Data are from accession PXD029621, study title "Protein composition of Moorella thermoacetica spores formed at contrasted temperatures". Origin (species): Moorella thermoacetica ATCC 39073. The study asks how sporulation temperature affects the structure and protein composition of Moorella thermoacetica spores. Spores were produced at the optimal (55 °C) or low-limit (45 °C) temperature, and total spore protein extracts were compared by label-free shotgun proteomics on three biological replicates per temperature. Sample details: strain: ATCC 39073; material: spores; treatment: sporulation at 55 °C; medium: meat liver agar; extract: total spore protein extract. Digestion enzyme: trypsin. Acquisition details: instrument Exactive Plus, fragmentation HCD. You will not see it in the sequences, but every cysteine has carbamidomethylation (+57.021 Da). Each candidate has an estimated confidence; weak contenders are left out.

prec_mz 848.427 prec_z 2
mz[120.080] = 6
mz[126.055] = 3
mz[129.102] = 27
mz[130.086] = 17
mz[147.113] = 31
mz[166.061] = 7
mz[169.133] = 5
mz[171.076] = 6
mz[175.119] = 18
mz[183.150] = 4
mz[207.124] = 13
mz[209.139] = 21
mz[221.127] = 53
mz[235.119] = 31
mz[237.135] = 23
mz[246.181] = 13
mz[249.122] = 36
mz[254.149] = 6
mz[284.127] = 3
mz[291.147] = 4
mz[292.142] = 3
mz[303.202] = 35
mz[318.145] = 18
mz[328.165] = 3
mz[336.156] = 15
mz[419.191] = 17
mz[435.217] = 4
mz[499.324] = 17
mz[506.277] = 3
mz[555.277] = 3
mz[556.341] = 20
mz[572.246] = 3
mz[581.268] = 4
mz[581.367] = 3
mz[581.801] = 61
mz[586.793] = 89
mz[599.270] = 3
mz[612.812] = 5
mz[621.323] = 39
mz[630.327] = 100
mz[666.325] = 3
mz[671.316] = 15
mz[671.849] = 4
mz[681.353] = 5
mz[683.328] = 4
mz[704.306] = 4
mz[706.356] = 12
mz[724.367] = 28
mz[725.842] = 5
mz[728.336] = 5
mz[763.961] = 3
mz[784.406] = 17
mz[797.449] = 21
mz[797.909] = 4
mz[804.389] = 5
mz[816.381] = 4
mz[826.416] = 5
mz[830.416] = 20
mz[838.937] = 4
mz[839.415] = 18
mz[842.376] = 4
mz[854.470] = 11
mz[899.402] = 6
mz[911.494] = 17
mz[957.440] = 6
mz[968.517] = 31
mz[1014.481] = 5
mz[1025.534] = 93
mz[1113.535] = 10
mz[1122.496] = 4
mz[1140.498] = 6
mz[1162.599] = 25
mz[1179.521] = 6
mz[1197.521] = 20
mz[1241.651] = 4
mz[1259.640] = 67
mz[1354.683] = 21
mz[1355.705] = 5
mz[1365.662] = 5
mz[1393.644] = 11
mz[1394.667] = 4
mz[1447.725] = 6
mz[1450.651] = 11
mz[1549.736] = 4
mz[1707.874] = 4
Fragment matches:
y1 +K: 147.113
y2 +V: 246.181
y3 +G: 303.202
y5 +PV: 499.324
y6 +G: 556.341
y9 +PGS: 797.449
y10 +G: 854.470
y11 +G: 911.494
y12 +G: 968.517
y13 +G: 1025.534
y14 +H: 1162.599
y14²⁺: 581.801
y15 +P: 1259.640
y15²⁺: 630.327
y17 +ST: 1447.725
y17²⁺: 724.367
y18²⁺ +F: 797.909
b2 +TF: 249.122
b3 +S: 336.156
b6 +TPH: 671.316
b7 +G: 728.336
b9 +GG: 842.376
b10 +G: 899.402
b13 +PGS: 1140.498
b14 +G: 1197.521
b14²⁺: 599.270
b16 +PV: 1393.644
b17 +G: 1450.651
b17²⁺: 725.842
b18 +V: 1549.736
y1-H2O: 129.102
y1-NH3: 130.086
y15-H2O: 1241.651
y15-H2O²⁺: 621.323
y16-H2O²⁺: 671.849
b3-H2O: 318.145
b4-H2O: 419.191
b13-H2O: 1122.496
b14-H2O: 1179.521
a2: 221.127
parent-H2O²⁺: 839.415
int. PH-CO: 207.124
int. PH: 235.119
int. GPV: 254.149
int. PHG: 292.142
immonium F: 120.080
Possible identities: {"TFSTPHGGGGPGSGPVGVK": "99%"}
Chemical formula: C74H114N22O24
Matched intensity: 73%
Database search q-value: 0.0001